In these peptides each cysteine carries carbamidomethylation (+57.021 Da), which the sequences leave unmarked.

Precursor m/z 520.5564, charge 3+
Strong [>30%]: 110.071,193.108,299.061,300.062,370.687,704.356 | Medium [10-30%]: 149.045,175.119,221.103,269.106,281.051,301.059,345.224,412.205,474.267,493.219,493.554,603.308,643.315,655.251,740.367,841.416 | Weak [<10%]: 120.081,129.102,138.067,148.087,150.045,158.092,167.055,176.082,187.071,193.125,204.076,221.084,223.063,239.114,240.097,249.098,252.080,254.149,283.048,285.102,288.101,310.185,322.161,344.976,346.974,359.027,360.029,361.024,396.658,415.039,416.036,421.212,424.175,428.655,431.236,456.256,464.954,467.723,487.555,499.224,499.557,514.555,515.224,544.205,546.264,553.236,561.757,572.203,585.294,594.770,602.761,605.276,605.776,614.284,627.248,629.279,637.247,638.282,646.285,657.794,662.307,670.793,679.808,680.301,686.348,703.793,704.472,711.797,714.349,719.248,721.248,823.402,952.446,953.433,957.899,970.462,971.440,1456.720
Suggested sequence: HMSSM(+15.99)EHTEEGLR (high, 95%)
Formula: C61H98N20O24S2
Monoisotopic mass: 1558.6504 Da
Mass error: -2.0 ppm
Matched intensity: 44%
Bond coverage: 10 of 12
From protein: BCAS3 microtubule associated cell migration factor (BCAS3, Q9H6U6)
Species: Homo sapiens
Precursor neutral mass: 1558.647 Da
Residues the ladder does not order: S4-M5, G11-L12
Identified fragments:
- 110.071: imm(H)
- 158.092: y1-NH3
- 175.119: y1
- 269.106: b2
- 345.224: y3
- 412.205: y7-H2O²⁺
- 421.212: y7²⁺
- 428.655: b7²⁺
- 456.256: y4-H2O
- 474.267: y4
- 499.224: precursor-CH4SO³⁺
- 499.557: precursor-CH4SO³⁺+i
- 514.555: precursor-H2O³⁺
- 585.294: y5-H2O
- 602.761: y10²⁺
- 603.308: y5
- 614.284: y11-CH4SO²⁺
- 646.285: y11²⁺
- 655.251: b6-CH4SO
- 679.808: y12-CH4SO²⁺
- 686.348: y6-H2O
- 704.356: y6
- 711.797: y12²⁺
- 719.248: b6
- 823.402: y7-H2O
- 841.416: y7
- 952.446: y8-H2O
- 953.433: y8-NH3
- 970.462: y8

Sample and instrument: The sample was obtained from Homo sapiens. Proteolysis: trypsin. These are HCD spectra.